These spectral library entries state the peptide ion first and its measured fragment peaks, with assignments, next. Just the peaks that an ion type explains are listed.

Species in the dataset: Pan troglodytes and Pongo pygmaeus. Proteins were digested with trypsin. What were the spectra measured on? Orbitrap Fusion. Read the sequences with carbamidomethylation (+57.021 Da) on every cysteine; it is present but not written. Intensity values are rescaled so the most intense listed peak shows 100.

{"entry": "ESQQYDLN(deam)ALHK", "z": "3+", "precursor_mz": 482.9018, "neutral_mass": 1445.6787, "mz": [101.07,110.07,136.08,147.11,199.07,201.12,229.12,234.65,266.16,279.10,284.18,327.13,344.16,397.26,407.16,455.19,468.30,473.19,542.78,583.32,607.29,618.26,696.41,751.29,811.44,956.48,974.51,1084.53,1085.53,1102.56], "h": [10,5,17,8,11,8,4,4,5,10,8,17,8,8,4,10,10,7,10,100,5,9,12,4,20,6,17,3,27,5], "assignment": ["imm Q","imm H","imm Y","y1+","b2-H2O+","int(DL-CO)","int(DL)","y4++","y2-H2O+","int(YD)","y2+","b3-H2O+","int(SQQ)","y3+","int(QYD)","b4-H2O+","y4+","b4+","y9-H2O++","y5+","y10-NH3++","b5-H2O+","y6+","b6+","y7+","y8-H2O+","y8+","y9-H2O+","y9-NH3+","y9+"]}
Est. probability: 99%